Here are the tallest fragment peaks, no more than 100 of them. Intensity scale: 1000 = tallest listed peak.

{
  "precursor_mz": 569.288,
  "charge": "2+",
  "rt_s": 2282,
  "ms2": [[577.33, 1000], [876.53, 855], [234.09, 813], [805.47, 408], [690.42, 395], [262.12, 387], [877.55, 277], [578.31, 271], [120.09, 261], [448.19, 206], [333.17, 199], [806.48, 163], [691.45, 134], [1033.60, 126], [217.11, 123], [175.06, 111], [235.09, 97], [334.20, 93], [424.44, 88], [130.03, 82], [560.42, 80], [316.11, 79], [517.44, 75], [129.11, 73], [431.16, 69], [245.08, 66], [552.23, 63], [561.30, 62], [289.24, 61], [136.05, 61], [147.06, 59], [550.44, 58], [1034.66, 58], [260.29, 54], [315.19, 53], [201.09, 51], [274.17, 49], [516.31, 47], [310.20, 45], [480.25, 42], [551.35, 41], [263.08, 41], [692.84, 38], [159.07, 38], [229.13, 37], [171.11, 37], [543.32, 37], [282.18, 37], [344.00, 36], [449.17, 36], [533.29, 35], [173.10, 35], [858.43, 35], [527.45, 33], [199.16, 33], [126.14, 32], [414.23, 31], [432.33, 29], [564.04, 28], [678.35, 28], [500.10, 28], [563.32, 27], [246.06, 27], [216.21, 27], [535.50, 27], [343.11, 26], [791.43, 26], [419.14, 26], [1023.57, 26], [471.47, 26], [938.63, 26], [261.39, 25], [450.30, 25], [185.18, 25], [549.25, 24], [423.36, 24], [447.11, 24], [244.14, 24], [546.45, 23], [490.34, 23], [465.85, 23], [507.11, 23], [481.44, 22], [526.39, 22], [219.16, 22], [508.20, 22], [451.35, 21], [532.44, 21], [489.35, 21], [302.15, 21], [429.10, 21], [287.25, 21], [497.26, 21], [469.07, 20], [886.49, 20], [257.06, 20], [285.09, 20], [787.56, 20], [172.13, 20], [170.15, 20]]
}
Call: NFADIPFSAR
Chance of being right: 99%
Mods: none
Molecular formula: C52H76N14O15
Theoretical neutral mass: 1136.5615 Da
Taxon: Ruminiclostridium cellulolyticum
Peak assignments: 175.06 is y1, 480.25 is y4, 577.33 is y5, 690.42 is y6, 805.47 is y7, 876.53 is y8, 1023.57 is y9, 262.12 is b2, 448.19 is b4, 229.13 is y2-NH3, 858.43 is y8-H2O, 244.14 is b2-H2O, 245.08 is b2-NH3, 431.16 is b4-NH3, 543.32 is b5-H2O, 234.09 is a2, 333.17 is b3 or y3, 120.09 is F immonium, 449.17 is b4 isotope, 578.31 is y5 isotope, 691.45 is y6 isotope, 806.48 is y7 isotope, 877.55 is y8 isotope

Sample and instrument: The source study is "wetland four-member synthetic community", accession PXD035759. The sample: organism: Ruminiclostridium cellulolyticum + Desulfovibrio vulgaris + Methanospirillum hungatei + Methanosaeta concilii; strain: H10 + Hildenborough + JF-1 + GP6; material: cells (quad-culture cell pellet); medium: modified VM medium with 10 g/L cellulose. Proteins were digested with trypsin. The peptide ions were fragmented by HCD; the mass spectrometer was LTQ Orbitrap Elite. Fragment m/z values are accurate only to about 0.5.